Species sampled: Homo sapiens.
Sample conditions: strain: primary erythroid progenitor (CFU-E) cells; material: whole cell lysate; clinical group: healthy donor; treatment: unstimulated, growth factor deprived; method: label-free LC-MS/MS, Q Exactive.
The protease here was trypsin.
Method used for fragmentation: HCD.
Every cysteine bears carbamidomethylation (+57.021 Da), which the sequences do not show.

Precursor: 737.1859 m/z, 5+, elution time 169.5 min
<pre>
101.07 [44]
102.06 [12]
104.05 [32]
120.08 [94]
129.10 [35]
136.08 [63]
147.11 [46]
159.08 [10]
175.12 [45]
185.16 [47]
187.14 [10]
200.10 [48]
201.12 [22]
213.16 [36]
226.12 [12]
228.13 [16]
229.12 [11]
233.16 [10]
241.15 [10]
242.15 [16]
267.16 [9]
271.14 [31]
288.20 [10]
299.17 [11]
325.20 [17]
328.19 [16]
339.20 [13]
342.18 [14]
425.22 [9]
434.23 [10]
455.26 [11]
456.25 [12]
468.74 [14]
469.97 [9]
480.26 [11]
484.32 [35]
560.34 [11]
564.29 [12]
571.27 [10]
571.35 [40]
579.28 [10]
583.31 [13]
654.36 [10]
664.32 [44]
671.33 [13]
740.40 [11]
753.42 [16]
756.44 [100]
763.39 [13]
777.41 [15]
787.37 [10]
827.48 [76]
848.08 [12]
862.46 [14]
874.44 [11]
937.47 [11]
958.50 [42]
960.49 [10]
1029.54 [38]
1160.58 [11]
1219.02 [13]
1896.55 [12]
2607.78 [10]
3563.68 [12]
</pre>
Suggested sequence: AQAALQAVNSVQSGNLALAASAAAVDAGMAMAGQSPVLR isolated at M+1
Estimated confidence: fair
Ion assignments:
m/z 756.44: y7
m/z 827.48: y8
m/z 200.10: b2
m/z 185.16: int VL-CO
m/z 175.12: y1
m/z 101.07: Imm-Q
m/z 958.50: y9
m/z 571.35: y5
m/z 1029.54: y10
m/z 213.16: int VL
m/z 484.32: y4
m/z 104.05: Imm-M
m/z 271.14: b3
m/z 228.13: int VQ
m/z 753.42: b8
m/z 242.15: int LQ
m/z 342.18: b4
m/z 583.31: b6
m/z 937.47: y20++
m/z 455.26: b5
m/z 1160.58: y11
m/z 299.17: int QAV
m/z 159.08: int AS
m/z 654.36: b7
m/z 288.20: y2